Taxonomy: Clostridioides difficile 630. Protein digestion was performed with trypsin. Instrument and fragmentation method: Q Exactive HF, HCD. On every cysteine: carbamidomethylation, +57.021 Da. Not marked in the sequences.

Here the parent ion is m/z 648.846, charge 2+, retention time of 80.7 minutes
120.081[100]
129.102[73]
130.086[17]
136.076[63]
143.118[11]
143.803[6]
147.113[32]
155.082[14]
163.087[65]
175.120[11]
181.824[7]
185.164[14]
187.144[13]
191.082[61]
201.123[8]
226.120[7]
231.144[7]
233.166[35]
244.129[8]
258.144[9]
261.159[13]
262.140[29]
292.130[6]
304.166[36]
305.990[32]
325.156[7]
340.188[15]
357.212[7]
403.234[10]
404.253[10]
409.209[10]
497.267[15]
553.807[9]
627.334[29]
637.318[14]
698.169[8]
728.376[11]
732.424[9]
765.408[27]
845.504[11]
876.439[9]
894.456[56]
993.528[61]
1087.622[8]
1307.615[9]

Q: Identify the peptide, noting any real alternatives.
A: [+43.0058]-FIVEKEVFDK
Chance of being right: 90%

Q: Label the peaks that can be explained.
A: immonium F (120.081), y1-H2O (129.102), a1 (163.087), y8 (993.528), b1 (191.082), y7 (894.456), b2 (304.166), y1 (147.113), y2 (262.140), y6 (765.408), y1-NH3 (130.086), y8 2+ (497.267), y5 (637.318), b3 (403.234), y3 (409.209), y9 2+ (553.807), internal EK (258.144), y7-H2O (876.439), y2-H2O (244.129), internal VEK (357.212)

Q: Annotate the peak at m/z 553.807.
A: The signal at m/z 553.807 is annotated y9 2+: the last 9 residues (IVEKEVFDK), charge 2+.

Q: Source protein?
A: Phenylalanyl-tRNA synthetase beta chain (CD630_17640, Q186X2), residues 3 to 12.

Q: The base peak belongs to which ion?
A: The m/z 120.081 peak is immonium F, meaning the immonium ion of phenylalanine.

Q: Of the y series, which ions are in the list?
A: y1, y2, y3, y5, y6, y7, y8 and y9.